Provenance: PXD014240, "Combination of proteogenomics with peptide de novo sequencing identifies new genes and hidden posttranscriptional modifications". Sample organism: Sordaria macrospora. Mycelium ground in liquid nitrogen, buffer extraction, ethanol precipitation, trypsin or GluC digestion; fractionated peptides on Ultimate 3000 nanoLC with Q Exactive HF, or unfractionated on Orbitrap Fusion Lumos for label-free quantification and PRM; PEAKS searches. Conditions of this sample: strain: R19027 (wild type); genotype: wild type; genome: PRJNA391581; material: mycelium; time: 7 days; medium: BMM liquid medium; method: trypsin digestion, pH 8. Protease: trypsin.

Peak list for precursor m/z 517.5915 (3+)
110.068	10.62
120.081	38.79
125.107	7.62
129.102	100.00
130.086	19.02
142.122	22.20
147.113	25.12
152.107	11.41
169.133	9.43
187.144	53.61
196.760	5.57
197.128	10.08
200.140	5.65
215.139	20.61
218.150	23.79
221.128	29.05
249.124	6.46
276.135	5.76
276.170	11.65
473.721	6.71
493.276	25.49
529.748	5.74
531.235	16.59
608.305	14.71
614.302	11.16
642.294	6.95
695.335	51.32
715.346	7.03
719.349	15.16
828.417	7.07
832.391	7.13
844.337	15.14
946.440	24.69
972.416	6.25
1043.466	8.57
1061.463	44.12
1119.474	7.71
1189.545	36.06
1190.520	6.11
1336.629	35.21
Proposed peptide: LTFKDGGHSDFQAK
Estimated probability: 99%
Lower-ranked matches: nothing close
Formula: C69H103N19O22
Precursor error: +0.1 ppm
Matched intensity: 75%
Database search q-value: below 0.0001
Neutral mass: 1549.753 Da
Residues whose order the peaks leave open: L1-T2, F3-K4, F11-Q12
Peaks accounted for: imm F = 120.081, y1-H2O = 129.102, y1-NH3 = 130.086, y1 = 147.113, a2 = 187.144, b2-H2O = 197.128, y2-H2O = 200.140, b2 = 215.139, y2 = 218.150, int(TF-CO) = 221.128, int(TF) = 249.124, int(FQ) = 276.135, int(FK) = 276.170, y9++ = 473.721, y4 = 493.276, b10++ = 529.748, y10++ = 531.235, y5 = 608.305, y6 = 695.335, y7 = 832.391, y9 = 946.440, y10 = 1061.463, y12 = 1336.629